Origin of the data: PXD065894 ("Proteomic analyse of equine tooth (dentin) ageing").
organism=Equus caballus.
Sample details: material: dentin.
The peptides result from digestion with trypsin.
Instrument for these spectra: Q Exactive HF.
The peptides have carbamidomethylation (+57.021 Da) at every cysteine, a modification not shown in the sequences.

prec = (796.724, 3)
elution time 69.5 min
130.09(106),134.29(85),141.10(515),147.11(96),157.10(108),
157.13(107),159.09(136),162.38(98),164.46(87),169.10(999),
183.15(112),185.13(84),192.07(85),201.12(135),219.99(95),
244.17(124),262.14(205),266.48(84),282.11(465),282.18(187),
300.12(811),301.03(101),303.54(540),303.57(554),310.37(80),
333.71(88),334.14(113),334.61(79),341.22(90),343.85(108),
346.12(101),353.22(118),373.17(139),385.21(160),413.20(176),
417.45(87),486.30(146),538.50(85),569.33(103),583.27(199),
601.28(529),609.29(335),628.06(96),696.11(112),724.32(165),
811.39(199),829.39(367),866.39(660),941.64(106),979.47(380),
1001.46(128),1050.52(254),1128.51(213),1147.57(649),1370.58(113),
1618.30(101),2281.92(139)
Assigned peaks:
ion	m/z
y1 +K	147.11
y2 +D	262.14
y5 +FAE	609.29
y6 +D	724.32
y8 +AA	866.39
y9 +L	979.47
y10 +A	1050.52
y11 +P	1147.57
b5	601.28
b7 +DL	829.39
b10 +PSD	1128.51
y1-NH3	130.09
y3-H2O	373.17
b5-H2O	583.27
b7-H2O	811.39
a2	201.12
int. PSD-H2O	282.11
int. LPA	282.18
int. PSD	300.12
int. ADF	334.14
int. PALA	353.22
int. DLPS	413.20
Putative peptide: EVKEDDLPSDLPALAADFAEDK (99%)
Modifications: none
Elemental formula: C104H162N24O40
Calculated monoisotopic mass: 2387.1380 Da
Measured neutral mass: 2387.150 Da
Order not fixed by the main ion series: E1-D5, D6-L7, P8-D10, F18-E20